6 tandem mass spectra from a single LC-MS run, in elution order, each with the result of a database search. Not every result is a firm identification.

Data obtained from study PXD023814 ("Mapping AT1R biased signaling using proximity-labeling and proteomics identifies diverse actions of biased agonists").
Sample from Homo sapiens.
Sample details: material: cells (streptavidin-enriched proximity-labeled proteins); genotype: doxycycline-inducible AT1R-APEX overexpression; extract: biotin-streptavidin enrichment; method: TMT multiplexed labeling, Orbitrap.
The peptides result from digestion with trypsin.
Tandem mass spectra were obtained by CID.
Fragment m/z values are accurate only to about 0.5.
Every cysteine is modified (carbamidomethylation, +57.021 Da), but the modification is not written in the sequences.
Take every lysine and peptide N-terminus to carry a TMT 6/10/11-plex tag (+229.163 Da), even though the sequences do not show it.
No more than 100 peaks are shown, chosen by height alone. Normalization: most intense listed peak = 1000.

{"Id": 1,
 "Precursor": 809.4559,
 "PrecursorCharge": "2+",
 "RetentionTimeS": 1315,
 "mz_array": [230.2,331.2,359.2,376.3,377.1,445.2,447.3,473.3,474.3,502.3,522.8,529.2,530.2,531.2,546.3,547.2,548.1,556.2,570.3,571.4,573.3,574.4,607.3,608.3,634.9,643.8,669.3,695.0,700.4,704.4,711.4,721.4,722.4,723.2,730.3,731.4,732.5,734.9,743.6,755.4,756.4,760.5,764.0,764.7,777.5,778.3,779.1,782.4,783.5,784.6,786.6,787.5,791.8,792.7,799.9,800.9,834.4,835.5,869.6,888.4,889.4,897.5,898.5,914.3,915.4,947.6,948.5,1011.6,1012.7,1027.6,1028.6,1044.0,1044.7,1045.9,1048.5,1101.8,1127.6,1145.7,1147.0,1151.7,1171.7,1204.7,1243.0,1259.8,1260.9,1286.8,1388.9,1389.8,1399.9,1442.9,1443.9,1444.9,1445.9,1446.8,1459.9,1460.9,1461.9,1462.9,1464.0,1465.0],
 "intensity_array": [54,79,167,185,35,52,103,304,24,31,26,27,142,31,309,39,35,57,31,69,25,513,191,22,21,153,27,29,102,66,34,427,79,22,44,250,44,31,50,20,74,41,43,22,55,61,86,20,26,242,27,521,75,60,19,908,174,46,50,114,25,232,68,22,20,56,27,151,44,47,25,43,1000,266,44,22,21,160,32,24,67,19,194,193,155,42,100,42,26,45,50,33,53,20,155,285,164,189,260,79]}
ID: ENTPLLNCAK
Conf.: high
Precursor mass error: +0.7 ppm
Neutral mass: 1616.897 Da
Peak annotations: y(1) (376.3) | y(2) (447.3) | y(3) (607.3) | y(4) (721.4) | y(5) (834.4) | y(6) (947.6) | y(7) (1044.7) | y(8) (1145.7) | y(9) (1259.8) | b(1) (359.2) | b(2) (473.3) | b(3) (574.4) | b(5) (784.6) | b(6) (897.5) | b(7) (1011.6) | b(8) (1171.7) | y(4)-NH3 (704.4) | y(7)-NH3 (1027.6) | y(8)-H2O (1127.6) | b(3)-H2O (556.2) | a(1) (331.2) | a(2) (445.2) | a(3) (546.3) | a(6) (869.6) | y(1) 13C (377.1) | y(3) 13C (608.3) | y(4) 13C (722.4) | y(5) 13C (835.5) | b(6) 13C (898.5) | y(6) 13C (948.5) | b(7) 13C (1012.7) | y(7)-NH3 13C (1028.6) | y(7) 13C (1045.9) | y(9) 13C (1260.9)

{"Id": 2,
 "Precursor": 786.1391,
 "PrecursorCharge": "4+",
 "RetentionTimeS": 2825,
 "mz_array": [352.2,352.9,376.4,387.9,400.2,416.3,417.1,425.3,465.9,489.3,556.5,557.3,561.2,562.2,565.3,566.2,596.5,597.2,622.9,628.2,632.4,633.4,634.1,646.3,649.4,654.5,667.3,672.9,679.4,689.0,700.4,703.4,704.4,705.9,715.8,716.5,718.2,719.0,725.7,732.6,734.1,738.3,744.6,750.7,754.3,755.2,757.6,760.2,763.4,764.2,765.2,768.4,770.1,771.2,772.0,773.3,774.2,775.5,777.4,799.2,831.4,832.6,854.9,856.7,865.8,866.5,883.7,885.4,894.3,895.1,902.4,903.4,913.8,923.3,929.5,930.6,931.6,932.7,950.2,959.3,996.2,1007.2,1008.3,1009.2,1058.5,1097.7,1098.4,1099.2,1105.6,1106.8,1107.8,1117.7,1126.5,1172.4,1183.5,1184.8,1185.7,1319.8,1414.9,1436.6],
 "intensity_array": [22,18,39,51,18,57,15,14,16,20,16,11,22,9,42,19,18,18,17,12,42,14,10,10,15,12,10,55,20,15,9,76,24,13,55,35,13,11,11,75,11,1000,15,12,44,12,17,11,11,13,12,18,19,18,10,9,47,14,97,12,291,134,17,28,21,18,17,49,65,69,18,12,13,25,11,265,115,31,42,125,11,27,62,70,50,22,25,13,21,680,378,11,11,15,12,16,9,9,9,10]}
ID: unknown
Neutral mass: 3140.527 Da

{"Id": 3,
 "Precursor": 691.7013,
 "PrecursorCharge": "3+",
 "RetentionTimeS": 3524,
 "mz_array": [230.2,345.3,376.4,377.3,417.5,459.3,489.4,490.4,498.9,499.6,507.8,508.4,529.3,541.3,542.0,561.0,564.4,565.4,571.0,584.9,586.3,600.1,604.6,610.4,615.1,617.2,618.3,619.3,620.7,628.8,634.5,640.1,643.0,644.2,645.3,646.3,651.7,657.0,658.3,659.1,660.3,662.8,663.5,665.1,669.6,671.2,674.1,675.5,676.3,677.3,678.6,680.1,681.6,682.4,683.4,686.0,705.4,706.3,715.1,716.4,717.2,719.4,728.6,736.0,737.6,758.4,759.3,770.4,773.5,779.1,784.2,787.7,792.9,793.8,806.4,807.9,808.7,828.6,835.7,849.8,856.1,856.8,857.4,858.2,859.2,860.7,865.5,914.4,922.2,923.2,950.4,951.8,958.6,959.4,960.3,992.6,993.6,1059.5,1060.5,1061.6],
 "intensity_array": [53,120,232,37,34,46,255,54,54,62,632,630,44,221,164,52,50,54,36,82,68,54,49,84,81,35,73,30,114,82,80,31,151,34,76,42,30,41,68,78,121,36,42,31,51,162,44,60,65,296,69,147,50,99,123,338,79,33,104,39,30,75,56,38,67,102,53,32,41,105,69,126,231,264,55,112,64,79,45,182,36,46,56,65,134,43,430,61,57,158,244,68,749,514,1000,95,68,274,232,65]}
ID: DNWISVDSVTSEIK, carrying a sodium ion in place of a proton (+21.982 Da) at an undetermined site
Conf.: low
Neutral mass: 2072.082 Da
Peak annotations: y(1) (376.4) | y(2) (489.4) | y(3) (618.3) | y(4) (705.4) | y(5) (806.4) | y(7) (992.6) | y(9)(2+) (615.1) | y(11)(2+) (715.1) | y(12)(2+) (807.9) | b(1) (345.3) | b(2) (459.3) | b(3) (645.3) | b(4) (758.4) | b(7)(2+) (541.3) | b(8)(2+) (584.9) | b(12)(2+) (792.9) | b(13)(2+) (849.8) | p-H2O(3+) (686.0) | y(1) 13C (377.3) | y(2) 13C (490.4) | y(3) 13C (619.3) | b(3) 13C (646.3) | y(4) 13C (706.3) | b(4) 13C (759.3) | y(7) 13C (993.6)

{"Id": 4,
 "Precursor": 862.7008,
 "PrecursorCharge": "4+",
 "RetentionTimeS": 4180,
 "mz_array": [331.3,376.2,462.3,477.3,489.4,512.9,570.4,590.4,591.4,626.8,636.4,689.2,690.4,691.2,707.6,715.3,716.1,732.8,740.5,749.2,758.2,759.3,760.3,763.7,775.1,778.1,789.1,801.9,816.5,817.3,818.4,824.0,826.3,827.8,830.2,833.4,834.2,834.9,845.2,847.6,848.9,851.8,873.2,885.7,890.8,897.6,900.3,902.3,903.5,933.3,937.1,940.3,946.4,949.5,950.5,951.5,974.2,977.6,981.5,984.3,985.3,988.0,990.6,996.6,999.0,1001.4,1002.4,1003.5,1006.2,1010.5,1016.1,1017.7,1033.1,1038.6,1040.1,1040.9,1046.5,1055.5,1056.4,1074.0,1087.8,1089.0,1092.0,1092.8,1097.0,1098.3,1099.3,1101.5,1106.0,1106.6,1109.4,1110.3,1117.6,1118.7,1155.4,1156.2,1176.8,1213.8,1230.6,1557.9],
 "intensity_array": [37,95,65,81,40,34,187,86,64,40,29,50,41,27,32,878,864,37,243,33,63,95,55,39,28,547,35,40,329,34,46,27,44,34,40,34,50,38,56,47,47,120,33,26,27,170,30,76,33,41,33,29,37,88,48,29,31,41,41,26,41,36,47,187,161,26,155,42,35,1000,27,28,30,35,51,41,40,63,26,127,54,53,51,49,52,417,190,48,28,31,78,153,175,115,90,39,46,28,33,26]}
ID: no reliable match
Neutral mass: 3446.774 Da

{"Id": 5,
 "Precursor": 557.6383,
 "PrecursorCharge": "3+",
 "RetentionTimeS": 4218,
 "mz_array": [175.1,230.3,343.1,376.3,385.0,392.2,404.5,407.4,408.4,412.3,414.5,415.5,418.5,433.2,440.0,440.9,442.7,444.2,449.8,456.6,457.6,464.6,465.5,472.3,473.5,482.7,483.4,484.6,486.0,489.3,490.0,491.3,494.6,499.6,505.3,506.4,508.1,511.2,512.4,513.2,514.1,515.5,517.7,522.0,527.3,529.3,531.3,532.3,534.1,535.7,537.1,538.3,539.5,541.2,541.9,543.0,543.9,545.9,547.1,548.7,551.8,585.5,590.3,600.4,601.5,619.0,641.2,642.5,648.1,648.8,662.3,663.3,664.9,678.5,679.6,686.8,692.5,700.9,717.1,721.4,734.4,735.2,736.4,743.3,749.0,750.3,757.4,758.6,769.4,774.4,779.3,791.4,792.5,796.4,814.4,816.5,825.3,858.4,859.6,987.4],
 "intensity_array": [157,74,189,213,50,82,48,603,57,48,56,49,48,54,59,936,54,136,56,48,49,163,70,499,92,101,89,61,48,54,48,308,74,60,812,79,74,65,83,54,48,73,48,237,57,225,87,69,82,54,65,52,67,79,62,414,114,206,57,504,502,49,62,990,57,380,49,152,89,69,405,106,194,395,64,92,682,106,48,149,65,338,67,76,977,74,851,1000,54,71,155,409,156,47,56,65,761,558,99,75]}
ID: LEGLTDEINFLR and a sodium ion in place of a proton (+21.982 Da), position not fixed by the fragments
Conf.: fairly high
Neutral mass: 1669.893 Da
Peak annotations: y(1) (175.1) | y(5) (662.3) | y(6)(2+) (407.4) | y(7)(2+) (464.6) | y(10)(2+) (600.4) | y(11)(2+) (664.9) | b(1) (343.1) | b(2) (472.3) | b(3) (529.3) | b(4) (642.5) | b(5) (743.3) | b(6) (858.4) | b(7)(2+) (505.3) | b(9)(2+) (619.0) | b(10)(2+) (692.5) | b(11)(2+) (749.0) | y(4)-H2O (531.3) | a(2) (444.2) | p-H2O(3+) (551.8) | b(2) 13C (473.5) | y(5) 13C (663.3) | b(6) 13C (859.6)

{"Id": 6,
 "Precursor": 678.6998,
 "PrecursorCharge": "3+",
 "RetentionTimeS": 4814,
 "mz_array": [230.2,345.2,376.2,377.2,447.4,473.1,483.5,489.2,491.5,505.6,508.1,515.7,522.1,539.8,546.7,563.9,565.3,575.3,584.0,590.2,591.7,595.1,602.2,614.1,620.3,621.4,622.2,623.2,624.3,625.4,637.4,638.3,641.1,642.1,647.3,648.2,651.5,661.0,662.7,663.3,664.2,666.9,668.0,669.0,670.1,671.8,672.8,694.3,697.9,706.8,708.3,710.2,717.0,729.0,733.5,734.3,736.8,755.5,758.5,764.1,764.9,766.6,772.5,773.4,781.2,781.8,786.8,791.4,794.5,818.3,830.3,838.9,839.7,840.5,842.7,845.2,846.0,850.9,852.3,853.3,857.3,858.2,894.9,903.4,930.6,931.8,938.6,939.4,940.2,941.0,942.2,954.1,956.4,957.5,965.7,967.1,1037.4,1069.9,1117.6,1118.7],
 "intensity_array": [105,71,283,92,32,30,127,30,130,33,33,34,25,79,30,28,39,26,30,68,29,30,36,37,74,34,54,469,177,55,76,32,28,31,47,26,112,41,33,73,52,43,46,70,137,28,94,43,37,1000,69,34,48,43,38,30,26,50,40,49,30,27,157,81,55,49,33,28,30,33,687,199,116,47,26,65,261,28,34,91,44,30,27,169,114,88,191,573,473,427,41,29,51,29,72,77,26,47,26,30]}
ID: unassigned
Neutral mass: 2033.078 Da